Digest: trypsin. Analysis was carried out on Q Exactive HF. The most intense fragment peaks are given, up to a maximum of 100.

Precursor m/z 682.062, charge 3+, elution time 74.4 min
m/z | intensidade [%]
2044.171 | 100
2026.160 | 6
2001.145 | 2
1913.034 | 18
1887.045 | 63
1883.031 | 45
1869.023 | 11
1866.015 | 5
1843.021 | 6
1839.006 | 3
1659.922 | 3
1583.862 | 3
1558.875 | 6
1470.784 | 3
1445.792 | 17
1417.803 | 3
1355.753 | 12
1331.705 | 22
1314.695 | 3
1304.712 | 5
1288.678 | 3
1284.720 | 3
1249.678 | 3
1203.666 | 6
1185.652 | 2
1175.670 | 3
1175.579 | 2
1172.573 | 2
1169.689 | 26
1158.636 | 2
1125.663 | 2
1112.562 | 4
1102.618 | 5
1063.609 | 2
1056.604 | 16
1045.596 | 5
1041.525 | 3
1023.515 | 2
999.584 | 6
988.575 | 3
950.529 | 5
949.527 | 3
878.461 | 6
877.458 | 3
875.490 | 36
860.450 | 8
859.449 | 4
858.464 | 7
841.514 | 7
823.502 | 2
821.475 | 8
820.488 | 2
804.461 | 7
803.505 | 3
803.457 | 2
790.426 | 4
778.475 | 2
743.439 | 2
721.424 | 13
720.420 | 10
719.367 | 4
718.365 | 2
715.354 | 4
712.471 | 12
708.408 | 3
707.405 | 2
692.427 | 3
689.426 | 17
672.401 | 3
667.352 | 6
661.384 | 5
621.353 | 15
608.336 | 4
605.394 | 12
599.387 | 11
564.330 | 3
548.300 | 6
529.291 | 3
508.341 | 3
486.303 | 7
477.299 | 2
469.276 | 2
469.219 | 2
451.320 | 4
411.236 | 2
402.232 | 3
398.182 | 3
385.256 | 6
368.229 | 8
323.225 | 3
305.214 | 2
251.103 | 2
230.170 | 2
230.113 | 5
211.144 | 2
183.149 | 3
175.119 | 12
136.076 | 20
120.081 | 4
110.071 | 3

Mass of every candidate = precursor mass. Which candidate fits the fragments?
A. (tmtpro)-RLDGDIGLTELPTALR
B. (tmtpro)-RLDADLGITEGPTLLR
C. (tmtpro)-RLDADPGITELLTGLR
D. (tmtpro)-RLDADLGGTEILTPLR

Candidate D. The b and y ion matches total 5 for A, 14 for B, 8 for C and 22 for D.

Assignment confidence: almost certain
Marked peaks:
m/z 175.12: y1
m/z 305.21: whole tag
m/z 368.23: y3-NH3
m/z 385.26: y3
m/z 469.28: y4-NH3
m/z 486.30: y4
m/z 599.39: y5
m/z 672.40: b3-NH3
m/z 689.43: b3
m/z 712.47: y6
m/z 743.44: b4-NH3
m/z 823.50: y7-H2O
m/z 841.51: y7
m/z 858.46: b5-NH3
m/z 875.49: b5
m/z 988.58: b6
m/z 999.58: y9
m/z 1045.60: b7
m/z 1056.60: y10
m/z 1102.62: b8
m/z 1169.69: y11
m/z 1175.67: a9
m/z 1185.65: b9-H2O
m/z 1203.67: b9
m/z 1284.72: y12
m/z 1314.70: b10-H2O
m/z 1355.75: y13
m/z 1417.80: a11
m/z 1445.79: b11
m/z 1470.78: y14
m/z 1558.88: b12
m/z 1583.86: y15
m/z 1659.92: b13
m/z 2044.17: parent